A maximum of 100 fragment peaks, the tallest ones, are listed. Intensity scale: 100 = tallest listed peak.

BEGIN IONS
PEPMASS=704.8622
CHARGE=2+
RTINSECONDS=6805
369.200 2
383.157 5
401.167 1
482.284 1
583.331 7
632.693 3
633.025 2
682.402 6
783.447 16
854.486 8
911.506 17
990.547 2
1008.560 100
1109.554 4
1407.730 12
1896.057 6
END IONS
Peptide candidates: {"[Gln->pyro-Glu]-QSTTPGATVTIHGR": 0.99}
Modifications: cyclisation to pyroglutamate on the N-terminus
Monoisotopic mass: 1407.7106 Da
Precursor mass error: -0.6 ppm
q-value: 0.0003
Source protein: PPC domain-containing protein (LOC112284791, A0A2K1L701)
Position in protein: 125-138
Precursor neutral mass: 1407.710 Da
Order not fixed by the main ion series: Q1-T4, H12-R14
Peak identities: y3 = 369.200, b4-H2O = 383.157, b4 = 401.167, y4 = 482.284, y5 = 583.331, y6 = 682.402, y7 = 783.447, y8 = 854.486, y9 = 911.506, y10-H2O = 990.547, y10 = 1008.560

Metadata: The sample was obtained from Physcomitrium patens. Protease for the digest: trypsin. Which instrument? LTQ Orbitrap Velos.